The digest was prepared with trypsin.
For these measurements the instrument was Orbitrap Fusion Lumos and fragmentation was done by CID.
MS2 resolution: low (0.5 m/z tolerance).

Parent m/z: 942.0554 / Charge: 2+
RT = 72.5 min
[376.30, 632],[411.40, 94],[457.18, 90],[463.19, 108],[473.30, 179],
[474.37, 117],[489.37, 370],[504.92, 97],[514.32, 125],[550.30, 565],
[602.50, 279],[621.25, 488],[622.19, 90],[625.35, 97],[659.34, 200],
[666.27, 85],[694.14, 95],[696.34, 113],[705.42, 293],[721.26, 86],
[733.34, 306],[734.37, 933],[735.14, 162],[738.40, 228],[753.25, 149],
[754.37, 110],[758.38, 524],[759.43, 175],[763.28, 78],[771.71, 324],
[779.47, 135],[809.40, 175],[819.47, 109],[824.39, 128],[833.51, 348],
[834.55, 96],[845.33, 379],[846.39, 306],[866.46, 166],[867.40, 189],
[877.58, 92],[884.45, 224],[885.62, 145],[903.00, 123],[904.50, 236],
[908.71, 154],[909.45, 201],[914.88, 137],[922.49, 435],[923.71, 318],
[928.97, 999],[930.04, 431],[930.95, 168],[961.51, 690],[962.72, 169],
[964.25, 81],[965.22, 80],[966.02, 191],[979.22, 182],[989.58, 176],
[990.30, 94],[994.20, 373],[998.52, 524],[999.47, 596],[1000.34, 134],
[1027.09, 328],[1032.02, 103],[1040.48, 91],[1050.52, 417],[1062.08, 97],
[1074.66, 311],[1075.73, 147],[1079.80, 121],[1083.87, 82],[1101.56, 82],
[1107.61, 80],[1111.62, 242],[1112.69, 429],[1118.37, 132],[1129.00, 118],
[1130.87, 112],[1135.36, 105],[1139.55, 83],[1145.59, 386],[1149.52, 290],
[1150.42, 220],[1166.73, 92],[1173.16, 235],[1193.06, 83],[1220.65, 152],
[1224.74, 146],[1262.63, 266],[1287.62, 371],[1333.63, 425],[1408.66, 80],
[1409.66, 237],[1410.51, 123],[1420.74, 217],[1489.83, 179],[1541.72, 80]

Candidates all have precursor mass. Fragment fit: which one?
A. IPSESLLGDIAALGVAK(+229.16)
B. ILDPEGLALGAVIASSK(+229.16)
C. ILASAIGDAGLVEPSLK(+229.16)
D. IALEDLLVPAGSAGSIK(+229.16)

B, i.e. ILDPEGLALGAVIASSK(+229.16).

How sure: 0.99
Assignments: y1 376.30, y2 463.19, y3 550.30, y4 621.25, y4 13C 622.19, b6 625.35, y5 734.37, b7 738.40, y14 2+ 771.71, b8 809.40, y6 833.51, y6 13C 834.55, y7 904.50, b9 922.49, y8 961.51, b11 1050.52, y9 1074.66, y9 13C 1075.73, y10 1145.59, b12 1149.52, b12 13C 1150.42, b13 1262.63, b14 1333.63, b15 1420.74, b16-H2O 1489.83, y14 1541.72